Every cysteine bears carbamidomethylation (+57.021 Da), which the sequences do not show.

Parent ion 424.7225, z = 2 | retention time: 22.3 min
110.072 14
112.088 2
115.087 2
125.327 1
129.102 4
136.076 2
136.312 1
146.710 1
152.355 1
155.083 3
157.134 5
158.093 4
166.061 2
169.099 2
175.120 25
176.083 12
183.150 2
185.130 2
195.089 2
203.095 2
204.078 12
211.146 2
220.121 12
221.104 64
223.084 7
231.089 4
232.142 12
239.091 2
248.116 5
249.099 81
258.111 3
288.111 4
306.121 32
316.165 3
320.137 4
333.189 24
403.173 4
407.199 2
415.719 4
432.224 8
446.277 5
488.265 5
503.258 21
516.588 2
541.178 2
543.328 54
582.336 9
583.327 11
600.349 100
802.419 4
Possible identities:
#1 [Gln->pyro-Glu]-QHGPLTGR, 99%
Calculated monoisotopic mass: 847.4300 Da
Precursor error: +0.5 ppm
Source protein: Zinc transporter ZIP5 (SLC39A5, Q6ZMH5)
Residues: 77-84
Marked peaks:
H immonium	110.072
R-NH3 immonium	112.088
internal GP	155.083
y1-NH3+	158.093
y1+	175.120
internal PL-CO	183.150
internal HG	195.089
internal PL	211.146
a2+	221.104
b2-H2O+	231.089
y2+	232.142
b2+	249.099
b3-H2O+	288.111
b3+	306.121
y3-NH3+	316.165
y3+	333.189
b4+	403.173
p-H2O++	415.719
y4+	446.277
y5+	543.328
y6-H2O+	582.336
y6-NH3+	583.327
y6+	600.349

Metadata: Source species: Homo sapiens. Fragmentation mode: HCD.